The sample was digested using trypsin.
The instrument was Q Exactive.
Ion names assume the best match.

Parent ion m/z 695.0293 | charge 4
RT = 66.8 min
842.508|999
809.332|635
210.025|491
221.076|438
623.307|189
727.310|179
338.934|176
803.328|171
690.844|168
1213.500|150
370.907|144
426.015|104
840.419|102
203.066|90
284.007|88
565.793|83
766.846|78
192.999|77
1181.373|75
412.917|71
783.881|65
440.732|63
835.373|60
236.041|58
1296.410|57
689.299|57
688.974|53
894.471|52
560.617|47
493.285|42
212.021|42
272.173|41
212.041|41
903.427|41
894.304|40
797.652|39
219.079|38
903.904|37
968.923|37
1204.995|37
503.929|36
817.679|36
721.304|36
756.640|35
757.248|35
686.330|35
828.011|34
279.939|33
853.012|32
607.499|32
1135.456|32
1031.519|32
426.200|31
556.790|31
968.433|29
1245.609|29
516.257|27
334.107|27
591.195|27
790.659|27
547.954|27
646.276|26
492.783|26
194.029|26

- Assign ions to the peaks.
  203.066	y2-H2O
221.076	y2
334.107	y3-H2O
516.257	b10 2+
556.790	b11-H2O 2+
565.793	b11 2+
623.307	b12 2+
688.974	b19 3+
727.310	b20 3+
766.846	b15 2+
809.332	b22 3+
835.373	b16 2+
853.012	b23 3+
903.427	b9
903.904	b17 2+
968.433	b18 2+
1031.519	b10
1204.995	b22-NH3 2+
1213.500	b22 2+
1245.609	b12

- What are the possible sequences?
  GTGDSLRESKVN(deam)GDDHHEEDMDMSD
Confidence: very high, 98%

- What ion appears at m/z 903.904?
  The peak at m/z 903.904 is b17 2+: the first 17 residues (GTGDSLRESKVNGDDHH), charge 2+.

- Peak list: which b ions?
  b9, b10, b11, b12, b15, b16, b17, b18, b19, b20, b22 and b23.